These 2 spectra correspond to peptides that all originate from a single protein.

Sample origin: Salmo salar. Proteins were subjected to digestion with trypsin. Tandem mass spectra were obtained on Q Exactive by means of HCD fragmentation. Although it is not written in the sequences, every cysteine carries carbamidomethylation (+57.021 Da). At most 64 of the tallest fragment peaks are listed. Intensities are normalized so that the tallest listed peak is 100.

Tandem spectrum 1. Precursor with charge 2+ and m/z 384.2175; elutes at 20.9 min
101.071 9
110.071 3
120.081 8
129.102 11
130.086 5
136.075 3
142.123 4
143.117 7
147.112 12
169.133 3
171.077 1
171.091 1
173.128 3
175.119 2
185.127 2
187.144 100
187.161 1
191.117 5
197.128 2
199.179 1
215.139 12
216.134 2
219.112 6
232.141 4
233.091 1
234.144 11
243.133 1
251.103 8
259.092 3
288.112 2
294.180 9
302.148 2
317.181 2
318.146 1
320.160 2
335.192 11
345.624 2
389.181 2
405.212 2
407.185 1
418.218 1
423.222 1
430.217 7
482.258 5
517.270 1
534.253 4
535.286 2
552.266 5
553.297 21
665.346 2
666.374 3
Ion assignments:
147.112 y(1)
234.144 y(2)
335.192 y(3)
482.258 y(4)
553.297 y(5)
666.374 y(6)
215.139 b(2)
129.102 y(1)-H2O
130.086 y(1)-NH3
216.134 y(2)-H2O
317.181 y(3)-H2O
535.286 y(5)-H2O
197.128 b(2)-H2O
187.144 a(2)
185.127 internal LA
191.117 internal AF-CO
219.112 internal AF
302.148 internal AFT-H2O
320.160 internal AFT
120.081 imm. F
Putative peptide: TLAFTSK - secure

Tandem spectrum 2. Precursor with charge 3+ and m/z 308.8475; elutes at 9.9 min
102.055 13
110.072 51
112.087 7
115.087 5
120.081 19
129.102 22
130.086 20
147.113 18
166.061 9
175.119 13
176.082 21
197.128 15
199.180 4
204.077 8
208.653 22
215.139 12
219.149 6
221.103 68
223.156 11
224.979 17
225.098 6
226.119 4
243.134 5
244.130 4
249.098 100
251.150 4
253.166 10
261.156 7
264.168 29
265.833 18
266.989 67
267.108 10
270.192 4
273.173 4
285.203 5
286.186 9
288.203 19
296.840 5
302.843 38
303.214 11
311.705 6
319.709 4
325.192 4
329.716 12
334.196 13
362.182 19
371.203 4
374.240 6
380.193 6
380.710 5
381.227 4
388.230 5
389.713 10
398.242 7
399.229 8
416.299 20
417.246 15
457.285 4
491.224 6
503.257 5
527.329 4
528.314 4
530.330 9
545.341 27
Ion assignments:
147.113 y(1)
545.341 y(4)
273.173 y(4)^2
329.716 y(5)^2
398.242 y(6)^2
265.833 y(6)^3
267.108 b(2)
380.193 b(3)
389.713 b(6)^2
129.102 y(1)-H2O
130.086 y(1)-NH3
527.329 y(4)-H2O
528.314 y(4)-NH3
264.168 y(4)-H2O^2
249.098 b(2)-H2O
362.182 b(3)-H2O
380.710 b(6)-H2O^2
102.055 a(1)
302.843 prec-H2O^3
215.139 internal EI-CO
223.156 internal HL-CO
243.134 internal EI
251.150 internal HL
270.192 internal LR
110.072 imm. H
112.087 imm. R-NH3
Putative peptide: EHLREIK - probable; alternatively EHLERIK - outside chance

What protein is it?
Apolipoprotein B-100 isoform X1 (apobb.1, A0A1S3M8X5).